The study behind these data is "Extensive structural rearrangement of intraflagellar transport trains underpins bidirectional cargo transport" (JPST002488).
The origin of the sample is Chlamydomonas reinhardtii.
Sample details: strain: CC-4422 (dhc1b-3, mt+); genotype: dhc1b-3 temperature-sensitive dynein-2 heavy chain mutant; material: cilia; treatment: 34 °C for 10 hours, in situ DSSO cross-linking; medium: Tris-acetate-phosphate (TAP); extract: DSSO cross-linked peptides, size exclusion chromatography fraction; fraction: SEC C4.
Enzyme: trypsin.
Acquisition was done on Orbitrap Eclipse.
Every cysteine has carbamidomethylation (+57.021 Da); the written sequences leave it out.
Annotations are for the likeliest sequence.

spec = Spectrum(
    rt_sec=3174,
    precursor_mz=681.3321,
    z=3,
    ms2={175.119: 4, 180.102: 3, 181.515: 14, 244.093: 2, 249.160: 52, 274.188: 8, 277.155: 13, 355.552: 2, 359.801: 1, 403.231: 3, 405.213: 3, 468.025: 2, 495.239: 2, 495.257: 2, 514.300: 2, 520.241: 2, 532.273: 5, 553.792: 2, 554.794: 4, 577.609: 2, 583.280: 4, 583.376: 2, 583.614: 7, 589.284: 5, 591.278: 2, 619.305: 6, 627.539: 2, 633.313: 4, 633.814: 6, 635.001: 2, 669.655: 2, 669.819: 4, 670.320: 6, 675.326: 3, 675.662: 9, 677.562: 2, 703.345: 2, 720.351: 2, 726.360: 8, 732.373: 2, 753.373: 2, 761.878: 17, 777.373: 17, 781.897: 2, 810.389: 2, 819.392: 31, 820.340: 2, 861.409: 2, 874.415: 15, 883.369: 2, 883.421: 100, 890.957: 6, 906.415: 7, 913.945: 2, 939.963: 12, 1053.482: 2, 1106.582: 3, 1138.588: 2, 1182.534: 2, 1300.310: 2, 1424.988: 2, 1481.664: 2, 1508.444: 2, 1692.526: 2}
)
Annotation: 175.12 -> y(1), 274.19 -> y(2), 403.23 -> y(3), 532.27 -> y(4), 619.31 -> y(5), 720.35 -> y(6), 777.37 -> y(7), 906.42 -> y(8), 1053.48 -> y(9), 1182.53 -> y(10), 669.82 -> y(11) 2+, 726.36 -> y(12) 2+, 761.88 -> y(13) 2+, 819.39 -> y(14) 2+, 883.42 -> y(15) 2+, 589.28 -> y(15) 3+, 939.96 -> y(16) 2+, 277.16 -> b(2), 405.21 -> b(3), 520.24 -> b(4), 591.28 -> b(5), 495.26 -> b(8) 2+, 633.31 -> b(10) 2+, 753.37 -> y(13)-NH3 2+, 810.39 -> y(14)-H2O 2+, 874.42 -> y(15)-H2O 2+, 703.35 -> b(12)-H2O 2+, 249.16 -> a(2), 675.33 -> p-H2O 3+, 675.66 -> p-NH3 3+, 244.09 -> QD internal, 633.81 -> b(10) 2+ isotope, 670.32 -> y(11) 2+ isotope
Peptide call: YIQDAIREFEGTSEEVR
Probability correct: 99%
Mods: none; Measured neutral mass: 2040.974 Da